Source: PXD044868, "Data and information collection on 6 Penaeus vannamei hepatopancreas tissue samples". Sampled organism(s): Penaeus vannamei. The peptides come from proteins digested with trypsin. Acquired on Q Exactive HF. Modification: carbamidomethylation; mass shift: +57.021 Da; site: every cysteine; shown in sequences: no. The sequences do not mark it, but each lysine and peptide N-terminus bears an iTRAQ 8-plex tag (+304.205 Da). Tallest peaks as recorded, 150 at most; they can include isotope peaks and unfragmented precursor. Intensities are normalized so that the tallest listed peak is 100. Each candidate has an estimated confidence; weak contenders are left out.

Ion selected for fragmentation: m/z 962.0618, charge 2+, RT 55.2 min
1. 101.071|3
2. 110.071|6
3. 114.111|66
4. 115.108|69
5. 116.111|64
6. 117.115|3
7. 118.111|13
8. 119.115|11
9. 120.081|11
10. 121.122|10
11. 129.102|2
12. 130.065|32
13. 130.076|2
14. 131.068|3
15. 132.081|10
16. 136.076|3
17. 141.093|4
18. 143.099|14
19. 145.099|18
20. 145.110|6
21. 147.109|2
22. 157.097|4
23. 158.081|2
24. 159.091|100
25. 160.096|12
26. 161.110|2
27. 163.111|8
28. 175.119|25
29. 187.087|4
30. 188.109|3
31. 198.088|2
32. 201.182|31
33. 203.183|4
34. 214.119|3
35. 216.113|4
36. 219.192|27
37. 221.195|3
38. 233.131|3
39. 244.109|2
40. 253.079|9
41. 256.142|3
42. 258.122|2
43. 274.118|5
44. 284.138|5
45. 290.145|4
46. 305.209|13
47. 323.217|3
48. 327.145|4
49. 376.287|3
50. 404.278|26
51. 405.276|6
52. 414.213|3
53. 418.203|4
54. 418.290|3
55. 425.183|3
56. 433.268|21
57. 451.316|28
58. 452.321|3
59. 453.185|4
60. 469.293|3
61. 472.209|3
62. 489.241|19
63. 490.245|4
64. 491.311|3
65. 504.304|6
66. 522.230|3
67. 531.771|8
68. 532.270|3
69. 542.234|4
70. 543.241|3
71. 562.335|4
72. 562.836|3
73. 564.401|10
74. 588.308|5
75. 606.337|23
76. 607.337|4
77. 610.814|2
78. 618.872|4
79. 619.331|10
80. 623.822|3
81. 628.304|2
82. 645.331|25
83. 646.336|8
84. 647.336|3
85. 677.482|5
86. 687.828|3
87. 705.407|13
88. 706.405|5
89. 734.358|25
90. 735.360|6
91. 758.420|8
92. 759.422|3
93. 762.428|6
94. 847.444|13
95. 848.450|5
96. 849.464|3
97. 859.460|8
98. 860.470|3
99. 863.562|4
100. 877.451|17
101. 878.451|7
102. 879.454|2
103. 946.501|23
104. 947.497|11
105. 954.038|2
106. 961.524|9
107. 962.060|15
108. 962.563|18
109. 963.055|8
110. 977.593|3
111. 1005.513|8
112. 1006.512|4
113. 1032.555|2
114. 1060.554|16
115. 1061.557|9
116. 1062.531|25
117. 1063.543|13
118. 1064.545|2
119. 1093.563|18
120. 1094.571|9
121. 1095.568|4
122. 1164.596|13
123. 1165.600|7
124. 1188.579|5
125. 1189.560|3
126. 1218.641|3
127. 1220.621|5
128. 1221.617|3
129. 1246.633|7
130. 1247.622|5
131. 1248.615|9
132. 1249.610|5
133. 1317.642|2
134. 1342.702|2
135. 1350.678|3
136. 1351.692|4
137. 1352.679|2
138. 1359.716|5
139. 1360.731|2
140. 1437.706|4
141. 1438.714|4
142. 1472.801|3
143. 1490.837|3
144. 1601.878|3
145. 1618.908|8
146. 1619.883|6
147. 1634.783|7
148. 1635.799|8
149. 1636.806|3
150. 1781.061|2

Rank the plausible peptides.
QADDIVNWLLK - 0.99

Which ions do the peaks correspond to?
451.316 is y1; 564.401 is y2; 677.482 is y3; 863.562 is y4; 977.593 is y5; 1490.837 is y10; 433.268 is b1; 504.304 is b2; 619.331 is b3; 734.358 is b4; 847.444 is b5; 946.501 is b6; 1060.554 is b7; 1246.633 is b8; 1359.716 is b9; 1472.801 is b10; 1342.702 is b9-NH3; 405.276 is a1; 1032.555 is a7; 1218.641 is a8; 962.060 is p 2+; 414.213 is internal NWL; 101.071 is imm(Q); 159.091 is imm(W); 305.209 is cleaved tag; 114.111 is reporter ion; 115.108 is reporter ion; 116.111 is reporter ion; 117.115 is reporter ion; 118.111 is reporter ion; 119.115 is reporter ion; 121.122 is reporter ion; 160.096 is imm(W) isotope; 452.321 is y1 isotope; 735.360 is b4 isotope; 848.450 is b5 isotope; 947.497 is b6 isotope; 962.563 is p 2+ isotope; 1061.557 is b7 isotope

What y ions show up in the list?
y1, y2, y3, y4, y5 and y10.

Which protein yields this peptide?
Protein disulfide-isomerase (C7M84_022855, A0A423U5I3), residues 152 to 162 (not unique: other genes encoding it, 2).

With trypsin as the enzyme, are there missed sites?
No missed cleavages.